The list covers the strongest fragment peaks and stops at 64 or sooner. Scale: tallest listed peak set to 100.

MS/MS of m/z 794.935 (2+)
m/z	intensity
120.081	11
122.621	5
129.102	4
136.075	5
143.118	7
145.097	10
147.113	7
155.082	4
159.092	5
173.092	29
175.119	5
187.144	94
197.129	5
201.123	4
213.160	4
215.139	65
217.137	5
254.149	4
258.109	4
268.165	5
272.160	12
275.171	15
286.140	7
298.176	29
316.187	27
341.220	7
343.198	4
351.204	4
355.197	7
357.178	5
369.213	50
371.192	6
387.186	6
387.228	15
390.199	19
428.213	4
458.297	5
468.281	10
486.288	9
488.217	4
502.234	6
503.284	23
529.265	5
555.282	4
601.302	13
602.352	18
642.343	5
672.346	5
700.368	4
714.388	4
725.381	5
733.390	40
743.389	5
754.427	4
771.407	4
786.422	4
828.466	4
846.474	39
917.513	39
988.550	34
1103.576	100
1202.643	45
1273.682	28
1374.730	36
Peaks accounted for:
129.10: y1-H2O
145.10: TA-CO internal
147.11: y1
155.08: TA-H2O internal
173.09: TA internal
187.14: a2
197.13: b2-H2O
201.12: y2-NH3
213.16: VI internal
215.14: b2
254.15: TAV-H2O internal
258.11: DAA internal
272.16: TAV internal
275.17: y3
286.14: AVD internal
298.18: b3-H2O
316.19: b3
357.18: AVDA internal
369.21: b4-H2O
371.19: DAAI internal
387.19: TAVD internal
390.20: y4
458.30: a5
468.28: b5-H2O
486.29: b5
503.28: y5
602.35: y6
725.38: b8-H2O
733.39: y7
743.39: b8
786.42: p-NH3(2+)
828.47: y8-H2O
846.47: y8
917.51: y9
988.55: y10
1103.58: y11
1202.64: y12
1273.68: y13
1374.73: y14
Possible sequences:
1) TLTAVDAAIMVIDGAK	99%
Modifications: none
Elemental formula: C69H121N17O23S
Theoretical neutral mass: 1587.8542 Da
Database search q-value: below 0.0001
Organism: Paracoccus denitrificans
Observed mass: 1587.855 Da
Residues the ladder does not order: T1-L2, G14-A15

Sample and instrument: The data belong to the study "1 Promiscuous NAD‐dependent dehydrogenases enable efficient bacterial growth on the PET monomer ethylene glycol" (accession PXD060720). The biological source of the sample is Paracoccus denitrificans SD1. The sample: material: cells. Digestion protease: trypsin. Setup: Orbitrap Exploris 480, HCD.